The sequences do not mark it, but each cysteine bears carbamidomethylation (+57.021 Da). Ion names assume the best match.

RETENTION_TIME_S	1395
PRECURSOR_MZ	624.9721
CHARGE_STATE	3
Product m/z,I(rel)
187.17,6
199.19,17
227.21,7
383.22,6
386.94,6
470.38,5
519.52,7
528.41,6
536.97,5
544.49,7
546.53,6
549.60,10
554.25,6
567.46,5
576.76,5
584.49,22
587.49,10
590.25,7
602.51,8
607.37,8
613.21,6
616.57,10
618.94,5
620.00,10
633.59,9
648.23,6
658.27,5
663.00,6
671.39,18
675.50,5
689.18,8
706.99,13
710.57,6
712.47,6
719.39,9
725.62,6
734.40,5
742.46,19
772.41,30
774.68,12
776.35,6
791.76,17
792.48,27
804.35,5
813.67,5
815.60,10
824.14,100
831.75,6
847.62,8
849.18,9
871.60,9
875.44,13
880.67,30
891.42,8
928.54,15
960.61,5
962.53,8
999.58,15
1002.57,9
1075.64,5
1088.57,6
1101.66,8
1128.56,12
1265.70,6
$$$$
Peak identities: 383.22 (y3 +AHR), 470.38 (y4 +S), 584.49 (y5 +N), 671.39 (y6 +S), 772.41 (y7 +T), 386.94 (y7++), 928.54 (y9 +GV), 999.58 (y10 +A), 1128.56 (y11 +E), 1265.70 (y12 +H), 633.59 (y12++), 706.99 (y13++ +M(ox)), 742.46 (y14++ +A), 824.14 (y15++ +Y), 880.67 (y16++ +L), 587.49 (y16+++), 227.21 (b2 +IL), 1002.57 (b9), 1101.66 (b10 +V), 199.19 (a2), 871.60 (y8 or y16-H2O++)
Proposed sequence: ILYAM(ox)HEAGVTSNSAHR 99%
Mods: oxidation on M5
Molecular formula: C79H125N25O26S
Calculated monoisotopic mass: 1871.8948 Da
Mass error: -0.2 ppm
Bond coverage: 14 of 16
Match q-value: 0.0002
Precursor neutral mass: 1871.894 Da
Order taken from the database: A15-R17

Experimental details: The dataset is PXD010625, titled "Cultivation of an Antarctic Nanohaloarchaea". Experimental condition: run type: fraction series; organism: Candidatus Nanohaloarchaeum antarcticus with Halorubrum lacusprofundi (enrichment co-culture); material: cells (whole cell protein extract); extract: SDS-PAGE gel slice, in-gel trypsin digest; fraction: gel slice 95-175 kDa. Digestion of the proteins employed trypsin. Mass spectrometer used: Orbitrap Fusion Lumos. The fragment scans are low resolution (about ±0.5 m/z).